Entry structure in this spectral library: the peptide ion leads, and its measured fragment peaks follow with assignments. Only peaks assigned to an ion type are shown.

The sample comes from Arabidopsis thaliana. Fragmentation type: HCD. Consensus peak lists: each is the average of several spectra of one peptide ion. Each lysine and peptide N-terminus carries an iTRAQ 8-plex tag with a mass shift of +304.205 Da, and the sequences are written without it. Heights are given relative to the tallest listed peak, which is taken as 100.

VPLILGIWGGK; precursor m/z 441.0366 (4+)
* 159.091 | 100 Imm-W
* 183.149 | 29 int. PL-CO
* 211.143 | 27 int. PL
* 305.209 | 10 intact tag
* 324.227 | 8 int. PLI
* 376.282 | 10 a1
* 404.276 | 74 b1
* 451.315 | 10 y1
* 508.336 | 11 y2
* 565.356 | 27 y3
* 614.413 | 20 b3
* 727.494 | 9 b4
Confidence in the match: 99%

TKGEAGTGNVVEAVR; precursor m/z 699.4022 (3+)
* 175.118 | 100 y1
* 229.120 | 14 y4-NH3++
* 345.224 | 40 y3
* 406.255 | 16 b1
* 474.264 | 18 y4
* 573.329 | 22 y5
* 672.398 | 18 y6
* 712.898 | 43 b9++
* 843.476 | 30 y8
* 944.520 | 16 y9
* 1001.542 | 21 y10
* 1258.648 | 18 y13
Confidence in the match: 99%

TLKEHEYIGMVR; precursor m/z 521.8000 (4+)
* 102.055 | 7 Imm-E
* 110.071 | 100 Imm-H
* 136.075 | 38 Imm-Y
* 175.119 | 24 y1
* 257.162 | 7 y2-NH3
* 305.208 | 11 intact tag
* 406.251 | 8 b1
* 462.248 | 15 y4
* 476.320 | 20 b3++
* 519.331 | 7 b2
* 540.843 | 21 b4++
* 575.335 | 8 y5
* 738.401 | 15 y6
* 867.432 | 5 y7
Confidence in the match: 99%